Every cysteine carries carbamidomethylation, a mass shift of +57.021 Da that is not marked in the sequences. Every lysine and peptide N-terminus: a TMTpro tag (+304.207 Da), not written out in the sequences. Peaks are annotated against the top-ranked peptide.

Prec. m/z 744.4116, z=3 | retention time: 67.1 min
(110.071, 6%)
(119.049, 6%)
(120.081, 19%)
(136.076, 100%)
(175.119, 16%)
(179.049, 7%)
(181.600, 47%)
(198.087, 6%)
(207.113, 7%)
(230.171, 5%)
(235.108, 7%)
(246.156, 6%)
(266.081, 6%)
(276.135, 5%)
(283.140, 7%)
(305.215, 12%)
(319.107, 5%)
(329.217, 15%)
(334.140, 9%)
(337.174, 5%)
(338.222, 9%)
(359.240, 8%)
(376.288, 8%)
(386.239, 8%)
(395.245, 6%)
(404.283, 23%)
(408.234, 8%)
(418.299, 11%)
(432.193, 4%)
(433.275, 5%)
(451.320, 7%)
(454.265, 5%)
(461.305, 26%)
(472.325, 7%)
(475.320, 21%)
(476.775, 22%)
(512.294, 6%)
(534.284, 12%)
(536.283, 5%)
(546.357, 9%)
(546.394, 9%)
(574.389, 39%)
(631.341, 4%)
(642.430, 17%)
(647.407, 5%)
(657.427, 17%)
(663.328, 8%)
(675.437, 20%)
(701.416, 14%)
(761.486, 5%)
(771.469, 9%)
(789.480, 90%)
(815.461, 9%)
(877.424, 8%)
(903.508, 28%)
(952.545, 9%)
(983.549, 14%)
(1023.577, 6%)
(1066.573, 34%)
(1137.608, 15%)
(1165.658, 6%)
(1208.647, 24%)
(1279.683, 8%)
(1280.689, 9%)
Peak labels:
imm(Y): 136.076
y1: 175.119
int. YA-CO: 207.113
int. YA: 235.108
y2: 246.156
cleaved tag: 305.215
int. CTG: 319.107
y3: 359.240
a1: 376.288
b1: 404.283
int. CTGL: 432.193
b2: 461.305
y4: 472.325
a3: 546.394
b3: 574.389
y12-H2O²⁺: 631.341
y6: 642.430
b4-H2O: 657.427
b4: 675.437
a5: 761.486
b5-H2O: 771.469
b5: 789.480
y8: 903.508
b6: 952.545
b7: 1023.577
y9: 1066.573
y10: 1137.608
b9: 1165.658
y11: 1208.647
y12: 1279.683
y12 13C: 1280.689
Leading candidate: VGLTNYAAAYCTGLLLAR
How sure: high
Modifications: only the fixed ones
Precursor error: +1.1 ppm
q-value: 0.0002
Source protein: Large ribosomal subunit protein uL18 (Rpl5, P47962)
Residues: 90-107
Neutral mass: 2230.213 Da
Order taken from the database: C11-T12, G13-L14

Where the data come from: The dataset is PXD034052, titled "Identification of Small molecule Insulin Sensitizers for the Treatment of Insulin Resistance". Organism(s): Mus musculus. Reduction, alkylation, SP3 cleanup, trypsin/Lys-C digestion, TMTpro-16plex labelling, pooling, basic pH reverse-phase fractionation (24 fractions, 12 analysed), stage-tip desalting, LC-MS/MS on Orbitrap Eclipse. Sample conditions: multiplex: pooled TMTpro-16plex channels of mixed experimental conditions. Digestion enzyme: trypsin. MS instrument: Orbitrap Eclipse | fragmentation: HCD.